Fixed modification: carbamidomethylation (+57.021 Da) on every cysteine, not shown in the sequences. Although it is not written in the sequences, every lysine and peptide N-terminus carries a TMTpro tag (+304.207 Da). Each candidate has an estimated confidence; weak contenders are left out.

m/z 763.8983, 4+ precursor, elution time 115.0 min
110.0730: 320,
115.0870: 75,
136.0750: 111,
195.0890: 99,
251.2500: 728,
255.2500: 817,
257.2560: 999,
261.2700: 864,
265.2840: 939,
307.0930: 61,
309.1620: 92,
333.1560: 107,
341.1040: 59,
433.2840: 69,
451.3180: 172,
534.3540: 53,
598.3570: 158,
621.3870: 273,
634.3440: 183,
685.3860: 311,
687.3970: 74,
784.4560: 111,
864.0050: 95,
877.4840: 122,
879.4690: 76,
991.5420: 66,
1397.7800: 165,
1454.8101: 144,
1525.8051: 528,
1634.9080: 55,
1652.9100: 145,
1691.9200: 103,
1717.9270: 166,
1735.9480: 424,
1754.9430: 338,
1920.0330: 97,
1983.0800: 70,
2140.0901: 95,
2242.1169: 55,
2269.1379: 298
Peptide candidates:
- AGSNMLLIGVHGPTTPCEEVSM(ox)K	confident
Mods: oxidation on M22; Matched intensity: 32%; Observed mass: 3051.564 Da; Order not shown by the fragments: A1-N4, M5-L7, I8-H11, P13-T14, P16-E18
Ions assigned:
1735.9480  b15-H2O
110.0730  immonium H
685.3860  y3
2269.1379  b19
621.3870  y3-CH4SO
634.3440  b4
451.3180  y1
1397.7800  b11
598.3570  y2
1652.9100  b14
1454.8101  b12
877.4840  b15^2
784.4560  y4
2140.0901  b18
991.5420  b7
1634.9080  b14-H2O
534.3540  y2-CH4SO

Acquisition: The sample originates from Cricetulus griseus. The peptides come from proteins digested with trypsin. Mass spectrometer: timsTOF Pro.